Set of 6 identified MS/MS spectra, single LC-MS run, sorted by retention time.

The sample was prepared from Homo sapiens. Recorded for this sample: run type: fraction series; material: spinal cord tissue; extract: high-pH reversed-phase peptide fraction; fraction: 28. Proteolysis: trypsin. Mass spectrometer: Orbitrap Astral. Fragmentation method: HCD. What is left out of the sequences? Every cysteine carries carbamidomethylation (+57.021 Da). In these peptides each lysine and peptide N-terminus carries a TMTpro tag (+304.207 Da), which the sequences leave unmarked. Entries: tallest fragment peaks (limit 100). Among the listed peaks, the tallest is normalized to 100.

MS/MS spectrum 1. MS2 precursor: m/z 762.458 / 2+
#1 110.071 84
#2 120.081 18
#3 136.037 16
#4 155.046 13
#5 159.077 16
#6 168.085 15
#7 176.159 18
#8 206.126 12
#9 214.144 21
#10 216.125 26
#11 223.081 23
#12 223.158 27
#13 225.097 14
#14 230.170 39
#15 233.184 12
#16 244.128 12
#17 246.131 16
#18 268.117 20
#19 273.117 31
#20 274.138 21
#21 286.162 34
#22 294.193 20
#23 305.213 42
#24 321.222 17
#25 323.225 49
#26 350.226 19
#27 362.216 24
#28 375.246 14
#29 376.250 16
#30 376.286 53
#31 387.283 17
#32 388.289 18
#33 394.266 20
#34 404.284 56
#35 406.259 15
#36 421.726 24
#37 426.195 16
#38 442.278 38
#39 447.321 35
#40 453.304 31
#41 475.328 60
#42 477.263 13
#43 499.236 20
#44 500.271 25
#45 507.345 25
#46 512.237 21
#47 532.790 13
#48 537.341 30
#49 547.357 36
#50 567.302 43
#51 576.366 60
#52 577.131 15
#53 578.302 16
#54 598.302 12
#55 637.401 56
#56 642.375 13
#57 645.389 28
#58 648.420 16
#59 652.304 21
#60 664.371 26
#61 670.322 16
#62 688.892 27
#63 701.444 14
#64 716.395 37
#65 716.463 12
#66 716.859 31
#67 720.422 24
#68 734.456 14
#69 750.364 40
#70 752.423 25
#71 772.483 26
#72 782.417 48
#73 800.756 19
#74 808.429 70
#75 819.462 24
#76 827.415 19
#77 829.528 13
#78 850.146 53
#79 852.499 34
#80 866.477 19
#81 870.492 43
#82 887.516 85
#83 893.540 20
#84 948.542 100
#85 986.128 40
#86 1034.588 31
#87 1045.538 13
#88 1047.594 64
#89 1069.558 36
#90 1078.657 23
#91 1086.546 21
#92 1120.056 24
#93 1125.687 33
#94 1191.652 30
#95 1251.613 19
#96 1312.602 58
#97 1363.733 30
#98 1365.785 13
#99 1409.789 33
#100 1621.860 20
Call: VATPVDWK (prob. 0.95)
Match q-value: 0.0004
What each peak is:
whole tag	305.213
a1+	376.286
b1+	404.284
a2+	447.321
b2+	475.328
b3+	576.366
y2+	637.401
y3+	752.423
b5+	772.483
b6+	887.516
y5+	948.542

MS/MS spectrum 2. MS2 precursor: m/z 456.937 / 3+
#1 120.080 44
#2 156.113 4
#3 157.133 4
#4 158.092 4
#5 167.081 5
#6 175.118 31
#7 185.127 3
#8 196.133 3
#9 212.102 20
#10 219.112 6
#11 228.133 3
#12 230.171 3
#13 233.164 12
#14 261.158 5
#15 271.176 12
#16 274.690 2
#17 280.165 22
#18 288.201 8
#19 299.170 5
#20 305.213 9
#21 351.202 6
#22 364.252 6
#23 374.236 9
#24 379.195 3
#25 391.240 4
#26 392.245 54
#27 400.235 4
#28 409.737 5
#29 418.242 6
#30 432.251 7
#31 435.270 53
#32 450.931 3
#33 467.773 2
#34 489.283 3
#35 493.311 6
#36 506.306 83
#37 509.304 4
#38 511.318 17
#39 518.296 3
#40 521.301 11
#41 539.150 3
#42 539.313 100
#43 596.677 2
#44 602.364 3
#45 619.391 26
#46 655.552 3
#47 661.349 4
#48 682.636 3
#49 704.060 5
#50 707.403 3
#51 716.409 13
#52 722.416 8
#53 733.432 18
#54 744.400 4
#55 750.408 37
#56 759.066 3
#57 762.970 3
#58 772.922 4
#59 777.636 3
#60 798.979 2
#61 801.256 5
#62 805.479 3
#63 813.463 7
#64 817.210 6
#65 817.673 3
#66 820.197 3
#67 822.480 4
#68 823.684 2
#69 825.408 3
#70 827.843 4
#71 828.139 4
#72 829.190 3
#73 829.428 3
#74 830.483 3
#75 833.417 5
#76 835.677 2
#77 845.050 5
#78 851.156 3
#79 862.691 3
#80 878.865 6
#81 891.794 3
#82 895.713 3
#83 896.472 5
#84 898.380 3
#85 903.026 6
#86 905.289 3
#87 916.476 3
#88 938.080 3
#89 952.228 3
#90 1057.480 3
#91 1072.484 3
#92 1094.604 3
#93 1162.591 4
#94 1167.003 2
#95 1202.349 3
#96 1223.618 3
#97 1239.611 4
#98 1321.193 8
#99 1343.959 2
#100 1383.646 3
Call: SFPNLAFIR (prob. 0.99)
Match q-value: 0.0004
What each peak is:
immonium F	120.080
int LA-CO	157.133
y1-NH3+	158.092
y1+	175.118
int LA	185.127
int PN	212.102
int AF	219.112
int NL	228.133
int FI-CO	233.164
int FI	261.158
y2-NH3+	271.176
y2+	288.201
int NLA	299.170
whole tag	305.213
a1+	364.252
b1+	392.245
y3-NH3+	418.242
y3+	435.270
precursor-H2O+++	450.931
y8++	489.283
y4+	506.306
a2+	511.318
b2-H2O+	521.301
b2+	539.313
y5-NH3+	602.364
y5+	619.391
y6-NH3+	716.409
a4+	722.416
y6+	733.432
b4+	750.408
y7-NH3+	813.463
y7+	830.483

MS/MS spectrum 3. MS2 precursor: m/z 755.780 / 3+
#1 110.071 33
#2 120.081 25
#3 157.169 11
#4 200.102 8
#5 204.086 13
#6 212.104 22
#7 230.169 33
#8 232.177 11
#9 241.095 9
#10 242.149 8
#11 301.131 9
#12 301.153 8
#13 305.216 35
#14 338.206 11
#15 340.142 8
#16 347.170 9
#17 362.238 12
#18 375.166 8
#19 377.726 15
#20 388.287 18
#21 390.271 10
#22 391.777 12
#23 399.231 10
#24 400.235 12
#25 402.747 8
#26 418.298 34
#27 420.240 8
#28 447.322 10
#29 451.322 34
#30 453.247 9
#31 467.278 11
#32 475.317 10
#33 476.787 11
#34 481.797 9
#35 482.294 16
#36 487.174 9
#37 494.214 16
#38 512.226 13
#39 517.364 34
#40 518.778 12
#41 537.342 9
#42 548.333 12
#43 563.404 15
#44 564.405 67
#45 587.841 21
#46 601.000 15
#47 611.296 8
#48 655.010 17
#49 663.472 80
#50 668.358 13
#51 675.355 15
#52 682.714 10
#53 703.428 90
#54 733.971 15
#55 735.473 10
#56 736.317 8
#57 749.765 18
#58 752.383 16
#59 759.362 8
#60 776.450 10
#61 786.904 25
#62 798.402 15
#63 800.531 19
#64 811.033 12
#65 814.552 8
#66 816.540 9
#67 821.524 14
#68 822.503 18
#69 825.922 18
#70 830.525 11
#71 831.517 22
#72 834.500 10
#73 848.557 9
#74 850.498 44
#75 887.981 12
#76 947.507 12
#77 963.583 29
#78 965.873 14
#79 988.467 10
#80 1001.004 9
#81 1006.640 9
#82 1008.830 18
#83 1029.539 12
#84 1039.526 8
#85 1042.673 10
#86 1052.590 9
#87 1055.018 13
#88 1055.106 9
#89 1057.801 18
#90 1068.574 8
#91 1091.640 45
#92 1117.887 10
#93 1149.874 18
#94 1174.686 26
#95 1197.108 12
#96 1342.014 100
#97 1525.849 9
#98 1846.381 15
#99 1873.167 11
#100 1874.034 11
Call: IVGEFLQPGGYHVLK (prob. 0.99)
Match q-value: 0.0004
What each peak is:
immonium H	110.071
immonium F	120.081
int PGG	212.104
whole tag	305.216
int PGGY	375.166
b1+	418.298
y1+	451.322
y5++	482.294
int PGGYH	512.226
b2+	517.364
y2+	564.405
y8++	587.841
int PGGYHV	611.296
y3+	663.472
b4+	703.428
y4+	800.531
a5+	822.503
b5+	850.498
b6+	963.583
b7+	1091.640
y8+	1174.686

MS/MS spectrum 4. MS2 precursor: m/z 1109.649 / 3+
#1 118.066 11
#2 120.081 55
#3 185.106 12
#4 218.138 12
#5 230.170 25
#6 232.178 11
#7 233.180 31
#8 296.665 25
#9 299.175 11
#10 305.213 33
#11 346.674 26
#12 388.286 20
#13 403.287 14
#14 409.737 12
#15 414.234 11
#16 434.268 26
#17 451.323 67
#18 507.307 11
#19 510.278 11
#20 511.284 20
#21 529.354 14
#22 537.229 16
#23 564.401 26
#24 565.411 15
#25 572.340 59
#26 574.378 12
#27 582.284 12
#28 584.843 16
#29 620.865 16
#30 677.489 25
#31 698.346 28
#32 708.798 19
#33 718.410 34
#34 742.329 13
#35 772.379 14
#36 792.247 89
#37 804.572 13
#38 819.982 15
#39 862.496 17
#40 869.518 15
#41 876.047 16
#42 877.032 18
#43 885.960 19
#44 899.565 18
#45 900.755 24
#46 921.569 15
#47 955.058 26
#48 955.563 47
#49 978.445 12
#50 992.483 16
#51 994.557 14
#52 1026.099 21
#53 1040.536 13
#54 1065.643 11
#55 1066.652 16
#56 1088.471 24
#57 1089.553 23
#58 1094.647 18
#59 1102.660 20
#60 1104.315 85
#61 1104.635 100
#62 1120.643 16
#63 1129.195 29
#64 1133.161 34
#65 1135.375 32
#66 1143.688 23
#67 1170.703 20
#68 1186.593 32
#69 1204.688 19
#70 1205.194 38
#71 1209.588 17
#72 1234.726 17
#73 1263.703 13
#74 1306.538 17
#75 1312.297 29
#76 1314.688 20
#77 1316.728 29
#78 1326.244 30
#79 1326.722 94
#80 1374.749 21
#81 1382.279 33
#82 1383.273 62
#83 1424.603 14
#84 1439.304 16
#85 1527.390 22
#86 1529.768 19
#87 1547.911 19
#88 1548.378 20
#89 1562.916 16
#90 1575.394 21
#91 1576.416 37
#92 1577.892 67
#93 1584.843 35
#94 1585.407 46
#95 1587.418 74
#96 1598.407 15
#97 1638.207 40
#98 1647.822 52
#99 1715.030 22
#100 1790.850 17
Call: EVANAVVRPLGQVLGTPSVAGSENLLK (prob. 0.90)
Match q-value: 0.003
What each peak is:
whole tag	305.213
y1+	451.323
y2+	564.401
b8++	572.340
b9++	620.865
y3+	677.489
b4+	718.410
b16++	955.058
b16++ iso1	955.563
b8+	1143.688
y20++	1170.703
y9+	1234.726
b24-H2O++	1316.728
b25++	1382.279

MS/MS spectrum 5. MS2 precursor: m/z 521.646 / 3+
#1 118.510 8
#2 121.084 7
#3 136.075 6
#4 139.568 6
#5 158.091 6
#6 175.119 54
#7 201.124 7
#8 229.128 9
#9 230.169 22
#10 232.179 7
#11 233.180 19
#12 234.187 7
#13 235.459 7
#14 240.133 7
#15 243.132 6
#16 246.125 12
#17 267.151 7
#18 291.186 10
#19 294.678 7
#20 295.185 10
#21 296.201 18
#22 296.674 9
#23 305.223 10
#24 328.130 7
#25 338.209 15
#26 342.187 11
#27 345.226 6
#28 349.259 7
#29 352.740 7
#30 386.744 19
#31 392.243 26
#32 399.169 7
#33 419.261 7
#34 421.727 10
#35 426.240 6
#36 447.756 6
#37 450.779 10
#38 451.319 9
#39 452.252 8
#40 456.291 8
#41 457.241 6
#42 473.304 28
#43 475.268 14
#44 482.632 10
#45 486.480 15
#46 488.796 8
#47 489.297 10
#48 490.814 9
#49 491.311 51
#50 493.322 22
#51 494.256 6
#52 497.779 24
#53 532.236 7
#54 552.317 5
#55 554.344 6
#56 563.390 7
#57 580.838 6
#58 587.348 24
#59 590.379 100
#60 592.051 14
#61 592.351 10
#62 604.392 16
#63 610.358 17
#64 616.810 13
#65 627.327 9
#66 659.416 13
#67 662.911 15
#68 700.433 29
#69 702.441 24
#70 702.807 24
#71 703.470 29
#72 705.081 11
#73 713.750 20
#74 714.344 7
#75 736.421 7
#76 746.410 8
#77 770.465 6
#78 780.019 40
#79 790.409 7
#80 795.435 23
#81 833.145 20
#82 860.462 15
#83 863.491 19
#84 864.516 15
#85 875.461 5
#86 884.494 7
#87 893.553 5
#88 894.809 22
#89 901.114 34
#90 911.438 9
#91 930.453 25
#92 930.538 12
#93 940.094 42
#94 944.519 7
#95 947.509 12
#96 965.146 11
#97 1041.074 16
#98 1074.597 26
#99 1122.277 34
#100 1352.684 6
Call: SVVLCLLEVAR (prob. 0.99)
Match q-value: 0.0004
What each peak is:
y1-NH3+	158.091
y1+	175.119
y2-NH3+	229.128
y3+	345.226
b1+	392.243
y7-H2O++	421.727
y4-NH3+	457.241
b2-H2O+	473.304
b2+	491.311
y5+	587.348
b3+	590.379
y6+	700.433
b4+	703.470
y7+	860.462
b5+	863.491

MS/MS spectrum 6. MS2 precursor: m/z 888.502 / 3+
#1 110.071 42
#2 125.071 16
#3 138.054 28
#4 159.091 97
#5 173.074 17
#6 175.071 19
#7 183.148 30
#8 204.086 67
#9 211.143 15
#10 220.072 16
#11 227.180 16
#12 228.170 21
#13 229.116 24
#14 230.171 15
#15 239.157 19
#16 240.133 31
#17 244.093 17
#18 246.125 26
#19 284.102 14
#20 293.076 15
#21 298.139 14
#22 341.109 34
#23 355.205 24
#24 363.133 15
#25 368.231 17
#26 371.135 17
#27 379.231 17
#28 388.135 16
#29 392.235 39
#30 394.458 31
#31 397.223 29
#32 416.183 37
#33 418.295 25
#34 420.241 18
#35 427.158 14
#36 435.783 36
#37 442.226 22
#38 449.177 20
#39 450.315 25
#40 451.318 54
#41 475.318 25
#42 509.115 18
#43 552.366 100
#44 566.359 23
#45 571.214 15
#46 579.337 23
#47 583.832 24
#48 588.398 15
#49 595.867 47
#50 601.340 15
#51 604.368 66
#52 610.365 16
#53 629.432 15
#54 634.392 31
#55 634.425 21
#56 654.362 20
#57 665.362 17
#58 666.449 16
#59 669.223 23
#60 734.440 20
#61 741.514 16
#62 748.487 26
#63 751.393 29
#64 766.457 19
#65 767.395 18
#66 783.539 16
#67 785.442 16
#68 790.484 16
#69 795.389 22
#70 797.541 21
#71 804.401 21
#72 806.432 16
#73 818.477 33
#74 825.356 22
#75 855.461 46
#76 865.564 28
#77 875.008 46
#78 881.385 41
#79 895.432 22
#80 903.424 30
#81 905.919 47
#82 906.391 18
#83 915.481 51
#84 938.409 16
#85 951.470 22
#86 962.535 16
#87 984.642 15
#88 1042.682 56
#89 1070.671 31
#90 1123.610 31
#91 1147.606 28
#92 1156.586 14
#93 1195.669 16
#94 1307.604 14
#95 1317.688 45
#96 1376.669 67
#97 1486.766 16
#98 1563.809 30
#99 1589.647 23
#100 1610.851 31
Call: LPILELSHIWELSDFDK (prob. 0.90)
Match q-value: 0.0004
What each peak is:
immonium H	110.071
immonium W	159.091
b1+	418.295
y1+	451.318
b8++	604.368
b4+	741.514
b11++	818.477
b12++	875.008
y5+	915.481
a7+	1042.682
b7+	1070.671
y16++	1123.610